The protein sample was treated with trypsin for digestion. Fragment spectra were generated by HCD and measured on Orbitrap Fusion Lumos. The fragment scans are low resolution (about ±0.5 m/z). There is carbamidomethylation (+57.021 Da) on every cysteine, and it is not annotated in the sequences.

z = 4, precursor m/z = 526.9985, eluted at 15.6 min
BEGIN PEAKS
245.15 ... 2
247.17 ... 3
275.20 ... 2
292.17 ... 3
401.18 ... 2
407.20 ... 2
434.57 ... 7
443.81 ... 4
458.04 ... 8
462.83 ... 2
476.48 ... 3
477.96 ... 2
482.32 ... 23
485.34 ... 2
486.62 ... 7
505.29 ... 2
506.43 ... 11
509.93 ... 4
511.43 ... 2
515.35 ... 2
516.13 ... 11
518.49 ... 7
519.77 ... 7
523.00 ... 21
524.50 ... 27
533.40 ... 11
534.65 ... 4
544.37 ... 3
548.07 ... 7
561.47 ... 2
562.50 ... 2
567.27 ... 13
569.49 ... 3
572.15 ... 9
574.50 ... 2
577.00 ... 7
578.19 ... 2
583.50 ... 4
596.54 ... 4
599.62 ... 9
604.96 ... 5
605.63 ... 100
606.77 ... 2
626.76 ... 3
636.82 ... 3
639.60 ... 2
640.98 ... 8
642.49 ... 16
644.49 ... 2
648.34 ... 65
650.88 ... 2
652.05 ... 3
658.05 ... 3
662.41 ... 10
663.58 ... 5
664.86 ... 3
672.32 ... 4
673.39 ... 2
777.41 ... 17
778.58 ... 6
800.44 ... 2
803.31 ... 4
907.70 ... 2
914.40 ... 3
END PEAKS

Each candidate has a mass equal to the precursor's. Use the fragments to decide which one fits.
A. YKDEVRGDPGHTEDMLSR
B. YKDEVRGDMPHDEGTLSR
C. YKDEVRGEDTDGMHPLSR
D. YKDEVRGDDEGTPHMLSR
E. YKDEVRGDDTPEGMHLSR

YKDEVRGDMPHDEGTLSR, option B. b and y ion matches: 13 for A, 23 for B, 9 for C, 13 for D and 10 for E.

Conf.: confident
Assignments: 533.40 -> y5+ | 662.41 -> y6+ | 777.41 -> y7+ | 914.40 -> y8+ | 506.43 -> y9++ | 572.15 -> y10++ | 658.05 -> y12++ | 567.27 -> y15+++ | 605.63 -> y16+++ | 648.34 -> y17+++ | 292.17 -> b2+ | 596.54 -> b10++ | 664.86 -> b11++ | 515.35 -> y5-H2O+ | 275.20 -> b2-NH3+ | 482.32 -> b8++ or b12+++ | 663.58 -> y6+ isotope | 778.58 -> y7+ isotope